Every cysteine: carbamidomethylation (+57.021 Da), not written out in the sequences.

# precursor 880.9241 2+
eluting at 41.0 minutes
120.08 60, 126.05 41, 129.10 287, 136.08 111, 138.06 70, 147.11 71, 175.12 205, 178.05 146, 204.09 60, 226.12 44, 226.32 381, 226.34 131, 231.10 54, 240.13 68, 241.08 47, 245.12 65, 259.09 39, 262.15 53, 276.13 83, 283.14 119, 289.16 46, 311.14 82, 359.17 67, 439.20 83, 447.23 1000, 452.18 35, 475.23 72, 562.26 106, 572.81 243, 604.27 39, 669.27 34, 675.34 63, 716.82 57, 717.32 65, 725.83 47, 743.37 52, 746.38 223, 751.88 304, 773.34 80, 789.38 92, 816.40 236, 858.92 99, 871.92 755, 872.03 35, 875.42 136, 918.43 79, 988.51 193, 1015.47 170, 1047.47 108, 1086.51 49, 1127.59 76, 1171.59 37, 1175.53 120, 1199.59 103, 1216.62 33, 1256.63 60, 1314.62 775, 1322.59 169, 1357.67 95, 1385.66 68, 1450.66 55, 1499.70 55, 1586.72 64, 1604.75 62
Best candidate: EEQTERLEALDANSR (prob. 0.99)
Modified residues: none | Calculated monoisotopic mass: 1759.8337 Da | Error: -0.0 ppm | Matched intensity: 63% | Bonds covered: 12 of 14 | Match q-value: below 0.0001 | Neutral mass: 1759.834 Da | Residues whose order the peaks leave open: Q3-E5
Peak annotations:
| m/z | ion |
|---|---|
| 447.23 | y4 |
| 1314.62 | b11 |
| 871.92 | prec-H2O^2+ |
| 751.88 | y13^2+ |
| 572.81 | y10^2+ |
| 816.40 | y14^2+ |
| 746.38 | y7 |
| 175.12 | y1 |
| 988.51 | y9 |
| 1015.47 | b8 |
| 875.42 | y8 |
| 562.26 | y5 |
| 1199.59 | b10 |
| 1357.67 | y12-NH3 |
| 773.34 | b6 |
| 1127.59 | y10-NH3 |
| 1385.66 | b12 |
| 359.17 | y3-NH3 |
| 245.12 | y2-NH3 |
| 1586.72 | b14 |
| 675.34 | y6 |
| 1256.63 | y11-NH3 |
| 1499.70 | b13 |
| 231.10 | a2 |
| 262.15 | y2 |
| 743.37 | y13-NH3^2+ |
| 1086.51 | b9 |
| 241.08 | b2-H2O |
| 259.09 | b2 |
Probable second peptide in the scan: YFQFQEEGKEGENR (2+), giving y2 289.16, b2 311.14, b3 439.20, y4 475.23, y5 604.27, y7 789.38, y8 918.43, y9 1047.47, y10 1175.53, y11 1322.59, y12 1450.66

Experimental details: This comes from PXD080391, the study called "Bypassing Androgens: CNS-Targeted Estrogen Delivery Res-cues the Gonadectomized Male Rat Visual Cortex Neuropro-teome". Sample origin: Rattus norvegicus. Sample details: strain: Brown Norway; material: visual cortex; treatment: orchiectomy. Digestion of the proteins employed trypsin. Source instrument: Orbitrap Exploris 480.